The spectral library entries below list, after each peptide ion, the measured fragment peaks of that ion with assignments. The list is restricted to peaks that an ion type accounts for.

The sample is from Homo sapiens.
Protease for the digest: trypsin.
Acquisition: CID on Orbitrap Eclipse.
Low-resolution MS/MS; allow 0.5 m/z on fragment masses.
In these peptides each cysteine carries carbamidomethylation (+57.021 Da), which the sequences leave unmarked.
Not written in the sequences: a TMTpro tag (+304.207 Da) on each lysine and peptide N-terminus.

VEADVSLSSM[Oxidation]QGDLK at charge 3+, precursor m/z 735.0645
<peaks>
451.32,100 (y1)
452.30,18 (y1 M+1)
506.33,9 (y6^2+)
549.94,13 (y7^2+)
553.40,15 (b8^2+)
564.44,33 (y2)
587.99,10 (b9-H2O^2+)
593.38,16 (y8^2+)
661.38,16 (b10-H2O^2+ or y3-H2O)
679.39,11 (y3)
691.46,10 (a4)
693.45,9 (y10^2+)
811.50,15 (b13-H2O^2+)
818.47,29 (b5)
819.65,10 (b5 M+1)
820.52,28 (b13^2+)
864.56,12 (y5)
868.13,16 (b14-H2O^2+)
876.76,53 (b14^2+)
1000.59,9 (b7-H2O)
1018.60,37 (b7)
1019.57,18 (b7 M+1)
1105.65,18 (b8)
</peaks>
Match confidence: very high

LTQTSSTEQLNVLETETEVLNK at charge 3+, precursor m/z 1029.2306
<peaks>
451.29,22 (y1)
548.33,12 (y2-NH3)
565.37,64 (y2)
566.31,14 (y2 M+1)
661.46,11 (y3-NH3)
678.44,50 (y3)
679.38,13 (y3 M+1)
697.51,11 (b10^2+)
777.54,31 (y4)
778.52,9 (y4 M+1)
804.11,85 (b12^2+)
860.65,19 (b13^2+)
906.62,11 (y5)
925.11,16 (b14^2+)
966.75,9 (b15-H2O^2+)
975.74,15 (b15^2+)
1007.64,13 (y6)
1081.73,15 (b17-H2O^2+)
1090.78,15 (b17^2+)
1136.83,10 (y7)
1137.70,8 (y7 M+1)
1146.30,68 (b18-H2O^2+)
1152.60,14 (b8)
1155.25,25 (b18^2+)
1195.91,19 (b19-H2O^2+)
1204.84,100 (b19^2+)
1261.40,55 (b20^2+)
1393.77,24 (b10)
1394.73,12 (b10 M+1)
1606.85,26 (b12)
1607.84,16 (b12 M+1)
1719.94,12 (b13)
1848.98,12 (b14)
1849.96,9 (b14 M+1)
</peaks>
Match confidence: very high

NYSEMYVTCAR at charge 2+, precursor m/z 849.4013
<peaks>
419.27,57 (b1)
582.33,49 (b2)
798.41,100 (b4)
799.45,41 (b4 M+1)
840.57,52 (precursor-H2O^2+)
900.46,83 (y7)
901.44,42 (y7 M+1)
929.43,80 (b5)
930.49,41 (b5 M+1)
1029.44,33 (y8)
1092.50,60 (b6)
1093.56,39 (b6 M+1)
1116.48,67 (y9)
1117.42,40 (y9 M+1)
1191.59,77 (b7)
1192.58,52 (b7 M+1)
1279.58,57 (y10)
</peaks>
Match confidence: very high

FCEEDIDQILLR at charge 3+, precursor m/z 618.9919
<peaks>
288.25,23 (y2)
401.30,21 (y3)
493.34,18 (y8^2+ or b5^2+)
514.36,11 (y4)
549.70,33 (b6^2+)
671.40,12 (b8^2+)
702.54,8 (y11^2+)
727.96,97 (b9^2+)
739.51,13 (y6-H2O)
757.47,34 (y6)
758.52,10 (y6 M+1)
784.52,100 (b10^2+)
841.05,51 (b11^2+)
870.45,10 (b4)
985.46,25 (b5)
986.47,9 (b5 M+1)
</peaks>
Match confidence: very high